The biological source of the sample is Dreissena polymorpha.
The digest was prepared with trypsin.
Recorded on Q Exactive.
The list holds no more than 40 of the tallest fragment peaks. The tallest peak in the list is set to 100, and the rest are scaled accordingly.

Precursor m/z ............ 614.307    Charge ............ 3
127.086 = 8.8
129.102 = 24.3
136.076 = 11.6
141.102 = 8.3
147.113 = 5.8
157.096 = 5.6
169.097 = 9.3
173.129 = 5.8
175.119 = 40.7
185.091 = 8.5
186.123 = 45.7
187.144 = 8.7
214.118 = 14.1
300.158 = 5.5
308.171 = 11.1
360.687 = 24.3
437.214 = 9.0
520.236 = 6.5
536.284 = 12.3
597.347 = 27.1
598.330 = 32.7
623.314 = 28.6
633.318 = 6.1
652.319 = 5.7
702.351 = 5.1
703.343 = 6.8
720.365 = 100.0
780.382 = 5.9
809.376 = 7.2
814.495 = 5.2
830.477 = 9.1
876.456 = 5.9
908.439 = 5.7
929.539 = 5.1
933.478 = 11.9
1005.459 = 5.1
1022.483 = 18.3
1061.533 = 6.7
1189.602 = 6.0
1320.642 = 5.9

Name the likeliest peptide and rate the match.
NVLGHMQQGGVPSVFDR
Confidence in the match: almost certain
Runners-up: none close

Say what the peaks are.
129.102: internal GV-CO | 157.096: internal GV | 175.119: y1 | 185.091: internal PS | 186.123: a2 | 214.118: b2 | 308.171: internal LGH | 360.687: y6++ | 437.214: y3 | 536.284: y4 | 623.314: y5 | 652.319: b6 | 702.351: y6-H2O | 703.343: y6-NH3 | 720.365: y6 | 780.382: b7 | 876.456: y8 | 908.439: b8 | 933.478: y9 | 1005.459: b10-NH3 | 1022.483: b10 | 1061.533: y10 | 1189.602: y11 | 1320.642: y12